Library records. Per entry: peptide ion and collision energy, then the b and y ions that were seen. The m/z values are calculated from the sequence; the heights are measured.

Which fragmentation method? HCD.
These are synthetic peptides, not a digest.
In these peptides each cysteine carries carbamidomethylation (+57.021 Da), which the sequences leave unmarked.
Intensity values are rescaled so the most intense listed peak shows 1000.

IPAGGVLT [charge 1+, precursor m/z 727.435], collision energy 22
495.293 ... 1000 [b6] / 608.377 ... 970 [b7] /
614.351 ... 250 [y7] / 396.224 ... 70 [b5] /
211.144 ... 50 [b2] / 339.203 ... 50 [b4] /
282.181 ... 40 [b3] / 446.261 ... 40 [y5] /
517.298 ... 30 [y6] / 233.150 ... 20 [y2]

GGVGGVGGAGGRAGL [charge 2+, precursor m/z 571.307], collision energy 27
715.385 ... 1000 [y9] / 658.363 ... 240 [y8] /
530.305 ... 220 [y6] / 427.230 ... 200 [b6] /
328.162 ... 160 [b5] / 928.496 ... 150 [y12] /
814.453 ... 110 [y10] / 871.474 ... 110 [y11] /
214.119 ... 100 [b3] / 271.140 ... 100 [b4] /
464.752 ... 100 [y12(2+)] / 601.342 ... 90 [y7] /
514.286 ... 50 [y13(2+)] / 473.283 ... 40 [y5] /
484.251 ... 30 [b7] / 358.196 ... 20 [y9(2+)] /
407.730 ... 20 [y10(2+)] / 436.241 ... 20 [y11(2+)] /
477.249 ... 20 [b13(2+)] / 505.760 ... 20 [b14(2+)] /
612.310 ... 20 [b9] / 301.174 ... 10 [y7(2+)] /
541.273 ... 10 [b8] / 882.454 ... 10 [b12]

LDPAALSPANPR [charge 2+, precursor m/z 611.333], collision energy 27
497.277 ... 1000 [y10(2+)] / 641.337 ... 400 [y6] /
554.305 ... 310 [y5] / 754.421 ... 220 [y7] /
825.458 ... 170 [y8] / 468.245 ... 140 [b5] /
581.329 ... 100 [b6] / 668.361 ... 50 [b7] /
896.495 ... 50 [y9] / 993.548 ... 50 [y10] /
397.208 ... 40 [b4] / 229.118 ... 30 [b2] /
272.172 ... 30 [y2] / 326.171 ... 20 [b3] /
554.791 ... 20 [y11(2+)]

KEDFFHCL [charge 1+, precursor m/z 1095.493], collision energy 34
429.191 ... 1000 [y3] / 804.367 ... 710 [b6] /
292.133 ... 380 [y2] / 667.309 ... 240 [b5] /
964.398 ... 240 [b7] / 576.260 ... 180 [y4] /
723.328 ... 170 [y5] / 520.240 ... 130 [b4] /
373.172 ... 110 [b3] / 838.355 ... 90 [y6] /
967.398 ... 60 [y7] / 258.145 ... 50 [b2]